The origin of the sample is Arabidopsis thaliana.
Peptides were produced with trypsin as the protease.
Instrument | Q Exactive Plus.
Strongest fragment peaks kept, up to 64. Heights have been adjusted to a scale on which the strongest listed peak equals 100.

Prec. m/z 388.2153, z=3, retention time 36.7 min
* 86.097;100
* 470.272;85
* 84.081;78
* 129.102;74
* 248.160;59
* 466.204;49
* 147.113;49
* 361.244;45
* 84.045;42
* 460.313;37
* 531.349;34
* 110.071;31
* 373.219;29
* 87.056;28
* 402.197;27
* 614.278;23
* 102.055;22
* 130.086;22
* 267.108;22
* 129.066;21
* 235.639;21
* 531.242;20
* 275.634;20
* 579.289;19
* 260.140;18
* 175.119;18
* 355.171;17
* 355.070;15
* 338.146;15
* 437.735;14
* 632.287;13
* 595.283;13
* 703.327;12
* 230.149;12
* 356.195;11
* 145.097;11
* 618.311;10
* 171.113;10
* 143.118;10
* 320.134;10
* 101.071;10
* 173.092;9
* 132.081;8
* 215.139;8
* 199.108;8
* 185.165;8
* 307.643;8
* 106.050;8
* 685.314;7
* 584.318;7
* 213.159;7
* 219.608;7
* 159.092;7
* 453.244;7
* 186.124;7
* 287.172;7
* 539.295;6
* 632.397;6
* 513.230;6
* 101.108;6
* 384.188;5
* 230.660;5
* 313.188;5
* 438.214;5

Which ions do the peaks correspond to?
- imm(L/I), 86.10
- imm(K-17), 84.08
- y1-18, 129.10
- y2, 248.16
- y1, 147.11
- y3, 361.24
- imm(E-18), 84.05
- y4, 460.31
- y5, 531.35
- b4, 402.20
- b6-18, 614.28
- imm(E), 102.06
- y1-17, 130.09
- b5, 531.24
- b6, 632.29
- b7, 703.33
- y2-18, 230.15
- b2-17, 199.11
- b6-18^2, 307.64
- b7-18, 685.31
- b3, 287.17
- y6, 632.40
- b5-18, 513.23
- a1, 101.11
- b4-18, 384.19
- y4^2, 230.66

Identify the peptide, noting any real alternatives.
- KSADETAVLTK - very strong
Probably co-isolated: HEAQLNPPTR (3+), giving y1 175.12, b2 267.11, b3 338.15, y3 373.22, b4 466.20, y4 470.27, b5 579.29, y5 584.32